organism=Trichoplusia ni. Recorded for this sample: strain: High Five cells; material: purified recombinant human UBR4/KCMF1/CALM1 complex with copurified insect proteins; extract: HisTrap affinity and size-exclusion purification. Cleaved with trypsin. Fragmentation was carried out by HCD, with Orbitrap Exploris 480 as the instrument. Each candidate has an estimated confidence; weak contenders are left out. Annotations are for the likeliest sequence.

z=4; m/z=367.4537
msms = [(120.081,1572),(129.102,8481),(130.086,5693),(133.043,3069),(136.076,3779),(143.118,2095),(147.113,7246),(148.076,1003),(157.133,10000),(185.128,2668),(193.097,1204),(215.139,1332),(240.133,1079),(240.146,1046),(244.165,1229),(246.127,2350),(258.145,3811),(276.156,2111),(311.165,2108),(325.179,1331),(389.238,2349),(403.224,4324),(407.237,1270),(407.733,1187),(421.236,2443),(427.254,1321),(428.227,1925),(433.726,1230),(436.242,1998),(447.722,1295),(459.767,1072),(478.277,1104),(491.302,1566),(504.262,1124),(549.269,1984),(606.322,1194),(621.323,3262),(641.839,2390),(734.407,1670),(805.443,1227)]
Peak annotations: 157.13 is a(2); 129.10 is y(1)-H2O; 147.11 is y(1); 130.09 is y(1)-NH3; 403.22 is b(8) 2+; 258.15 is y(2)-H2O; 133.04 is Imm-C(cam); 185.13 is b(2); 641.84 is y(11) 2+; 389.24 is y(3); 276.16 is y(2); 436.24 is internal AARH; 549.27 is y(4); 428.23 is y(11) 3+; 805.44 is b(8); 606.32 is y(10) 2+; 459.77 is b(9) 2+
Possible sequences: {"AIAARHANLC(+57.02)LEK": "firm"}
Molecular formula: C62H107N21O18S; Mass error: +2.3 ppm; Bonds covered: 7 of 12; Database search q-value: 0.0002; Organism: Trichoplusia ni; Neutral mass: 1465.786 Da; Order taken from the database: A1-I2, A4-N8